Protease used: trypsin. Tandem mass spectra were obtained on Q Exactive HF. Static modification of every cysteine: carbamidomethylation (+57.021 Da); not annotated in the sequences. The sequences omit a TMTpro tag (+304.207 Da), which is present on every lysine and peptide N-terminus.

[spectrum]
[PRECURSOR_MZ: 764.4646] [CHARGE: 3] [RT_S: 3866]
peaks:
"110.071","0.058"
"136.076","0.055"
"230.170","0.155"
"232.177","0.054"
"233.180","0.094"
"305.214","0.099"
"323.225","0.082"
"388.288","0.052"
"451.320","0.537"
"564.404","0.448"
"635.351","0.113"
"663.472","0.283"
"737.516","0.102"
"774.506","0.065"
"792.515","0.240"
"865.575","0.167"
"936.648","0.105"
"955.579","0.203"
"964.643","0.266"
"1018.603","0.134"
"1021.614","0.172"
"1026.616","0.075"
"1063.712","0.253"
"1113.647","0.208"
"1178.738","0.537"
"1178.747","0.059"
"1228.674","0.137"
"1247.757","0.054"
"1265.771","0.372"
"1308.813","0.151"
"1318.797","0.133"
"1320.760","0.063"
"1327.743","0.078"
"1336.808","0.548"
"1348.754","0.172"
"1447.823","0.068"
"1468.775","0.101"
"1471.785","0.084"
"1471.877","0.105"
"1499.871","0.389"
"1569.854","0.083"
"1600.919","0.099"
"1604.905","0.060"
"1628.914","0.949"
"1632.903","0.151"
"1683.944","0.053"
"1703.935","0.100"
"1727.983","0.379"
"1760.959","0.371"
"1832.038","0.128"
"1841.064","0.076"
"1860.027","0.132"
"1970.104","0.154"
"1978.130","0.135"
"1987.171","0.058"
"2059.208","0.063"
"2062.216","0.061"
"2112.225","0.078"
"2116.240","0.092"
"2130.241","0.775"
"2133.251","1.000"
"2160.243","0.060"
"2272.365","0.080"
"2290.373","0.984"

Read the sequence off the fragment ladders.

Neutral precursor mass: 2290.372 Da, from m/z 764.4646 at charge 3+.

y series read C-terminus first; origin at water plus a proton (19.018):
y1 451.320: +432.302 = K(+304.21)
y2 564.404: +113.084 = L/I
y3 663.472: +99.068 = V
y4 792.515: +129.043 = E
y5 955.579: +163.064 = Y
y6 1026.616: +71.037 = A
y7 1113.647: +87.031 = S
y8 1228.674: +115.027 = D
y9 1327.743: +99.069 = V
What remains between the final y ion and the whole peptide (MH+)? 963.64 = an unassigned stretch

Reading from the N-terminal end, the b series starts at a proton (1.007):
b1 737.516: +736.509 = K(+304.21) with the terminal +304.21
b2 865.575: +128.059 = Q
b3 964.643: +99.068 = V
b4 1063.712: +99.069 = V
b5 1178.738: +115.026 = D
b6 1265.771: +87.033 = S
b7 1336.808: +71.037 = A
b8 1499.871: +163.063 = Y
b9 1628.914: +129.043 = E
b10 1727.983: +99.069 = V
b11 1841.064: +113.081 = L/I
Delta (MH+ - H2O - last b): 432.30 = K(+304.21)

KQVVDSAYEVIK is the matched peptide, and its calculated mass is 2290.372 Da. The steps do not tell L from I, so the letters chosen there are not shown by the ladders.

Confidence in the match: 99%
Peak assignments:
| m/z | ion |
|---|---|
| 136.076 | imm. Y |
| 305.214 | cleaved tag |
| 451.320 | y1+ |
| 564.404 | y2+ |
| 663.472 | y3+ |
| 737.516 | b1+ |
| 774.506 | y4-H2O+ |
| 792.515 | y4+ |
| 865.575 | b2+ |
| 936.648 | a3+ |
| 955.579 | y5+ |
| 964.643 | b3+ |
| 1026.616 | y6+ |
| 1063.712 | b4+ |
| 1113.647 | y7+ |
| 1178.738 | b5+ |
| 1228.674 | y8+ |
| 1247.757 | b6-H2O+ |
| 1265.771 | b6+ |
| 1308.813 | a7+ |
| 1318.797 | b7-H2O+ |
| 1327.743 | y9+ |
| 1336.808 | b7+ |
| 1471.877 | a8+ |
| 1499.871 | b8+ |
| 1600.919 | a9+ |
| 1628.914 | b9+ |
| 1727.983 | b10+ |
| 1841.064 | b11+ |